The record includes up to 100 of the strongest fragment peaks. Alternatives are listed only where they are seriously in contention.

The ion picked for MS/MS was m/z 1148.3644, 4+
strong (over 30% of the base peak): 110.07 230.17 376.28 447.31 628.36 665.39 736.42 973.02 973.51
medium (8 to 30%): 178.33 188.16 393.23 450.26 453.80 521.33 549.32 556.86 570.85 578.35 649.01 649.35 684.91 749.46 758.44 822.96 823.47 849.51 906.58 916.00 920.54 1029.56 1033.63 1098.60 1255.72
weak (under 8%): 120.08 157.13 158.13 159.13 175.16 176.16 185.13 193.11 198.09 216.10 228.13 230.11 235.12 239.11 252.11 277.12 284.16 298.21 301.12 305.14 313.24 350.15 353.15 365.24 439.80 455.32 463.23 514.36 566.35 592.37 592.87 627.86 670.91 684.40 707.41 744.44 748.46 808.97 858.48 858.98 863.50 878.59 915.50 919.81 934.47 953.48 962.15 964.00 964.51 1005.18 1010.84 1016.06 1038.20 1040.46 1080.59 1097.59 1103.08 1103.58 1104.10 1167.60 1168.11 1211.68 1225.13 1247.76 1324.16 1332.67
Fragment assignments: immonium H at 110.07; immonium F at 120.08; int(LA-CO) at 157.13; int(LA) at 185.13; int(NT-H2O) at 198.09; int(NT) at 216.10; int(QV) at 228.13; int(TQ) at 230.11; tag ion at 230.17; int(PH) at 235.12; int(HT) at 239.11; int(NH) at 252.11; int(FE) at 277.12; int(LLA) at 298.21; int(AND) at 301.12; int(PHD) at 350.15; a1 at 365.24; y1 at 376.28; b1 at 393.23; y2 at 447.31; b2 at 450.26; b4(2+) at 453.80; int(K(+229.16)P) at 455.32; int(PHDI) at 463.23; int(GVK(+229.16)) at 514.36; a3 at 521.33; b3 at 549.32; b6(2+) at 570.85; y3 at 578.35; int(K(+229.16)PH) at 592.37; b7(2+) at 628.36; b13(3+) at 649.01; b13(3+) 13C at 649.35; y4 at 665.39; b8(2+) at 684.91; int(K(+229.16)PHD) at 707.41; y5 at 736.42; b9(2+) at 758.44; b10(2+) at 822.96; b10(2+) 13C at 823.47; y6 at 849.51; b11(2+) at 858.48; b11(2+) 13C at 858.98; a4 at 878.59; b4 at 906.58; b12(2+) at 915.50; b12(2+) 13C at 916.00; y7 at 920.54; b13-H2O(2+) at 964.00; b13-NH3(2+) at 964.51; b13(2+) at 973.02; b13(2+) 13C at 973.51; b14(2+) at 1029.56; y8 at 1033.63; b16(2+) at 1167.60; b16(2+) 13C at 1168.11; y10 at 1247.76; b7 at 1255.72
Top candidate: (+229.16)-YGVK(+229.16)PHDIFEANDLFENTNHTQVQSTLLALASMAK(+229.16), probability 0.99
Molecular formula: C197[13C]12H328N49[15N]3O61S; Intensity explained: 80%; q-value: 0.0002; Neutral mass: 4589.428 Da; Residues the ladder does not order: P5-H6, F15-E16, N17-S25, T26-L27

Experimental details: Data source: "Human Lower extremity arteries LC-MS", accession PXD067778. This one is from Homo sapiens. The study screens proteins in lower extremity arteries from patients with type 2 diabetes and from non-diabetic controls to find therapeutic targets for diabetic vascular complications. Three diabetic and three control artery samples, obtained at amputation, were labelled with a 6-plex TMT and measured together in repeated injections. Sample conditions: material: lower extremity artery. Protease used: trypsin. Instrument used: TripleTOF 5600. Fragmentation used: HCD.